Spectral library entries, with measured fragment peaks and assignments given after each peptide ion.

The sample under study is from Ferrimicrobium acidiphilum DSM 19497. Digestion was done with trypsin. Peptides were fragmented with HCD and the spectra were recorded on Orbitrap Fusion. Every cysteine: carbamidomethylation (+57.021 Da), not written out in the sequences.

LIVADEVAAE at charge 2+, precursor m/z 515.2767
102.055	9	imm E
120.081	5	?
130.050	15	y1-H2O
148.060	100	y1
171.115	7	int VA
180.346	6	?
189.519	7	?
199.181	52	a2
201.087	8	y2-H2O
219.098	68	y2
227.177	25	b2
278.086	7	?
286.364	8	?
290.054	8	?
290.135	8	y3
307.476	7	?
397.276	7	b4
399.933	7	?
406.232	12	?
415.182	26	int VADE
437.184	8	?
486.221	10	?
512.312	9	b5
528.268	18	?
585.294	13	?
599.311	12	?
627.334	12	?
641.354	40	b6
658.856	15	?
659.349	13	?
698.375	16	?
740.426	22	b7
811.459	10	b8
828.418	10	?
Certainty: near certain, 99%